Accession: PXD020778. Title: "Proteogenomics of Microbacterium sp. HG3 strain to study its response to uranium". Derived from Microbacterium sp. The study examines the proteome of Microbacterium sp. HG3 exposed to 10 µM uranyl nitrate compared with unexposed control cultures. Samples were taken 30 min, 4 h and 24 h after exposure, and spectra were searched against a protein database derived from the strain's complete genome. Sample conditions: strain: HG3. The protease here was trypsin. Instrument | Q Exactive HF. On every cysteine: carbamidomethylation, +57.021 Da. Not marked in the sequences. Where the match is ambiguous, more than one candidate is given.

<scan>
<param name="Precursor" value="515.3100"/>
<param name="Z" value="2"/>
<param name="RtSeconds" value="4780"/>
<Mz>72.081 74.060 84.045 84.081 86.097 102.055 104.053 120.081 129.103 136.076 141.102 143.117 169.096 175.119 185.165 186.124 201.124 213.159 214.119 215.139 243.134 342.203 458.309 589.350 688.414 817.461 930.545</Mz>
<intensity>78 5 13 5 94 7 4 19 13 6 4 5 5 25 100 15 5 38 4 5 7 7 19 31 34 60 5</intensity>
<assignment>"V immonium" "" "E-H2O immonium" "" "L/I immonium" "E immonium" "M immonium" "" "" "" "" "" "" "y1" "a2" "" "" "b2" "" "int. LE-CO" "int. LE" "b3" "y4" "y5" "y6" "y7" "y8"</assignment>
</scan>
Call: VLEVMGLIR (99%)
PTMs: none | Chemical formula: C46H84N12O12S | Mass error: +0.2 ppm | Share of listed intensity explained: 86%